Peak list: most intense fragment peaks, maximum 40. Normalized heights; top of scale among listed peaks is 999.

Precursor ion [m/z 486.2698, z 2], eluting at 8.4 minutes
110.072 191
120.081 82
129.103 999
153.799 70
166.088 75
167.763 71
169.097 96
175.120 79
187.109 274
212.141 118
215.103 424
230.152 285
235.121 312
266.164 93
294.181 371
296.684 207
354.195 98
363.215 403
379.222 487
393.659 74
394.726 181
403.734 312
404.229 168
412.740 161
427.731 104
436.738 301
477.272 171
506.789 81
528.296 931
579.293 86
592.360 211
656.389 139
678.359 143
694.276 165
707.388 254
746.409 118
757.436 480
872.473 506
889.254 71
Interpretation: VDTKPHKF
Confidence in the match: 0.99
Lower-ranked matches: none found
Error: +1.5 ppm; Matched intensity: 68%; Bonds covered: 6 of 7; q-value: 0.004; Measured neutral mass: 970.525 Da
Labelled peaks:
166.09 → y1 +F
294.18 → y2 +K
528.30 → y4 +PH
656.39 → y5 +K
757.44 → y6 +T
379.22 → y6^2
872.47 → y7 +D
436.74 → y7^2
215.10 → b2 +VD
678.36 → b6
403.73 → b7^2 +K
427.73 → y7-18^2
394.73 → b7-18^2
187.11 → a2
477.27 → precursor-18^2
212.14 → internal-TK-18
230.15 → internal-TK
235.12 → internal-PH
266.16 → internal-HK
363.22 → internal-KPH
110.07 → H immonium
120.08 → F immonium

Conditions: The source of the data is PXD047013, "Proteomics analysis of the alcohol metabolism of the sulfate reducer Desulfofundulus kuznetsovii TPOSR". Sample source (organism): Desulfofundulus sp. TPOSR. Digestion protease: trypsin. The fragmentation method was HCD, and the measurements were made on Orbitrap Exploris 480.